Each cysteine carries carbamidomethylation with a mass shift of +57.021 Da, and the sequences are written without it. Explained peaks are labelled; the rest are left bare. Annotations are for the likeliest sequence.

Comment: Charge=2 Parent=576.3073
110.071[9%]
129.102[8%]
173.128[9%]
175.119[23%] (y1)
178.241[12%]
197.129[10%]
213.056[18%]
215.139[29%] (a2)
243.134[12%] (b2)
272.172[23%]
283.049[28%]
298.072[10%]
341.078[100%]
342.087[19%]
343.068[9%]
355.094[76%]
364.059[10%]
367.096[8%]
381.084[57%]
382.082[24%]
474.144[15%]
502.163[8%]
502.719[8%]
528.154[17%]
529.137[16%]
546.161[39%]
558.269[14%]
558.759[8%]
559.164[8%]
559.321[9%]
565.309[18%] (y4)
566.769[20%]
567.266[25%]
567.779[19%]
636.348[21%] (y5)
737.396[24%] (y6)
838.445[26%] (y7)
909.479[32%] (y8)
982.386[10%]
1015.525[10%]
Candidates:
- ELATTAYQVR (confidence 99%)
Theoretical neutral mass: 1150.5982 Da; Bonds covered: 6 of 9; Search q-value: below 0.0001; Measured neutral mass: 1150.600 Da

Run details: Sampled organism(s): Moorella thermoacetica ATCC 39073. The sample was digested using trypsin. Fragmentation by HCD; spectra measured on Orbitrap Fusion Lumos.